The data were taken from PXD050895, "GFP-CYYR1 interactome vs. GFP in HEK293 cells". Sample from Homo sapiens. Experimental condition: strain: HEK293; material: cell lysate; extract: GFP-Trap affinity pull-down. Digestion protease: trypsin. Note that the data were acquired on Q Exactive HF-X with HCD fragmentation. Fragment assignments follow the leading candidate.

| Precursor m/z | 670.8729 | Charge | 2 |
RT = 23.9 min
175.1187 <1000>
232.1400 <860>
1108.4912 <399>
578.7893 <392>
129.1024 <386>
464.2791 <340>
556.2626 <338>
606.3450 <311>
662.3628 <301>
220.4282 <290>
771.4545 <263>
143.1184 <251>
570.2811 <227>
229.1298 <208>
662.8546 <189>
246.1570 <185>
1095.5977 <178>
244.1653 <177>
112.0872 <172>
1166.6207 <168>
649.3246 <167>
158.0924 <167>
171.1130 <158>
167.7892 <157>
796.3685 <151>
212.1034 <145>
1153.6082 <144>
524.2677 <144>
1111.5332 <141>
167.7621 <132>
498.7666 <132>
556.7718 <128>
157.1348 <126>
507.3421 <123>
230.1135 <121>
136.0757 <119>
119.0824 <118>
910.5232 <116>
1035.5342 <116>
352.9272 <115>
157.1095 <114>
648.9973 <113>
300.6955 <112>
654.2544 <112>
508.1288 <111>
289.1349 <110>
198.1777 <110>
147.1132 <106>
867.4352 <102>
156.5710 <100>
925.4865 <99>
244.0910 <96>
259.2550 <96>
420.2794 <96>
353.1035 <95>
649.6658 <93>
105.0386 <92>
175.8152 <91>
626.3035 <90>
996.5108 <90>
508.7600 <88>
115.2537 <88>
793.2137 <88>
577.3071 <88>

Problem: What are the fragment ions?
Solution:
| m/z | ion |
|---|---|
| 175.1187 | y1+ +R |
| 246.1570 | y2+ +A |
| 771.4545 | y7+ |
| 464.2791 | y8++ +R |
| 171.1130 | b2+ +AV |
| 925.4865 | b8+ |
| 996.5108 | b9+ +A |
| 498.7666 | b9++ |
| 1095.5977 | b10+ +V |
| 1166.6207 | b11+ +A |
| 157.1095 | y1-H2O+ |
| 158.0924 | y1-NH3+ |
| 229.1298 | y2-NH3+ |
| 910.5232 | y8-NH3+ |
| 1153.6082 | y10-NH3+ |
| 577.3071 | y10-NH3++ |
| 143.1184 | a2+ |
| 662.3628 | prec-NH3++ |
| 112.0872 | imm(R-NH3) |

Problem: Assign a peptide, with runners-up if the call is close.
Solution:
- AVNERVQQAVAR | secure